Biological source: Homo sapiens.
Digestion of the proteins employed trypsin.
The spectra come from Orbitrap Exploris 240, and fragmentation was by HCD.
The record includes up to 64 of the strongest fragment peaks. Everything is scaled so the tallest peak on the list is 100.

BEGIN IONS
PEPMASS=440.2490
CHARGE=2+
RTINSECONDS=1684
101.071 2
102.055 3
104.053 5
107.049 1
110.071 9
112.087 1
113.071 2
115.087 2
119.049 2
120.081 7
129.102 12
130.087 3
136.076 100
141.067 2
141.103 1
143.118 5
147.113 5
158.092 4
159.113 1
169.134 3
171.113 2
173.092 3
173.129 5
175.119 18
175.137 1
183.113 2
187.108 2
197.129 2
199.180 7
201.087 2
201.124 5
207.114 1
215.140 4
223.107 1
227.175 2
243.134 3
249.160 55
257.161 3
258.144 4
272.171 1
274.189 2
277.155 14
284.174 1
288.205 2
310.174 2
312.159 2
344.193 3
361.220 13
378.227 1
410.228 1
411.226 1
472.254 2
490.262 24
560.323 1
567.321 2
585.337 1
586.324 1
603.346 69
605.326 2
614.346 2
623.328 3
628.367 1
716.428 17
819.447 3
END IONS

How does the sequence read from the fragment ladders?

The precursor at m/z 440.2490, charge 2+, has a neutral mass of 878.483 Da.

We read the y series from the C-terminus, starting from water plus a proton (19.018):
y1 175.119: +156.101 = R
y2 274.189: +99.070 = V
y3 361.220: +87.031 = S
y4 490.262: +129.042 = E
y5 603.346: +113.084 = L/I
y6 716.428: +113.082 = L/I
Step from the last y ion to MH+: 163.06 = Y

Sequence matched: YLIESVR (theoretical mass 878.486 Da). The ladders do not distinguish L from I.

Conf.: 0.99
Annotated peaks: immonium E (102.055), immonium R-17 (112.087), immonium Y (136.076), y1-17 (158.092), int SV-28 (159.113), y1 (175.119), int SV (187.108), int LI-28 (199.180), int IE-28 (215.140), int LI (227.175), int IE (243.134), a2 (249.160), y2-17 (257.161), y2 (274.189), b2 (277.155), y3-17 (344.193), y3 (361.220), y4-18 (472.254), y4 (490.262), y5-18 (585.337), y5-17 (586.324), y5 (603.346), y6 (716.428)